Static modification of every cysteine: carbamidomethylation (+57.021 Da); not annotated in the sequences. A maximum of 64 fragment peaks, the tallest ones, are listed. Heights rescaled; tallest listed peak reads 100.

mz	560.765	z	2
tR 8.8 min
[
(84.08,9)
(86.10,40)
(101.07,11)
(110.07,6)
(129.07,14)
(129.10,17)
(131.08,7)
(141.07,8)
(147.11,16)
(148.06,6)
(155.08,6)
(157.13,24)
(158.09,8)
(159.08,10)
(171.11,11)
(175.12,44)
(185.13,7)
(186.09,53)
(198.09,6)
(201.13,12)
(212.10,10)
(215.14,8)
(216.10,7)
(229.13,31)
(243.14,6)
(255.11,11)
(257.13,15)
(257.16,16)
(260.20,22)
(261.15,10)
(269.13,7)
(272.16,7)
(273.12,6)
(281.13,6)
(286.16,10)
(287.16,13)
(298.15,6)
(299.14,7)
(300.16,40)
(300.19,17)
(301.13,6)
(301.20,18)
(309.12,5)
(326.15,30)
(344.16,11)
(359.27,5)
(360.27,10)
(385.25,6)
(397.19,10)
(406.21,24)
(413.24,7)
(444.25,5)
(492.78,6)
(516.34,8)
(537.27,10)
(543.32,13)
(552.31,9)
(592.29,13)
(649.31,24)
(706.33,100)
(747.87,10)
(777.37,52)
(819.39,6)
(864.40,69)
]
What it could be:
1. AGGASAGGWGSSR, 0.99
PTMs: none
Calculated mass: 1119.5057 Da
Share of listed intensity explained: 54%
Backbone bonds with an ion: 9 of 12
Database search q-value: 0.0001
Protein: ATP-dependent RNA helicase DED1 (DED1, P06634)
Position in protein: 559-571
Taxon: Saccharomyces cerevisiae
Observed mass: 1119.515 Da
Order not fixed by the main ion series: A1-G2, G10-S12
Fragment assignments:
| m/z | ion |
|---|---|
| 175.12 | y1 |
| 406.21 | y4 |
| 592.29 | y5 |
| 649.31 | y6 |
| 706.33 | y7 |
| 777.37 | y8 |
| 864.40 | y9 |
| 129.07 | b2 |
| 186.09 | b3 |
| 257.13 | b4 |
| 344.16 | b5 |
| 326.15 | b5-H2O |
| 397.19 | b6-H2O |
| 101.07 | a2 |
| 158.09 | a3 |
| 229.13 | a4 |
| 131.08 | AS-CO internal |
| 141.07 | AS-H2O internal |
| 159.08 | AS internal |
| 198.09 | GAS-H2O internal |
| 216.10 | GAS internal |
| 273.12 | GGAS internal |
| 301.13 | GGW internal |

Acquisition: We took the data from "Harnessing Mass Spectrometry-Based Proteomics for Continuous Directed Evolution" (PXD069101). The sample was taken from Saccharomyces cerevisiae. Sample details: method: nano C18 LC, Orbitrap Fusion DDA, label-free. The digest was prepared with trypsin. Fragmentation used: HCD.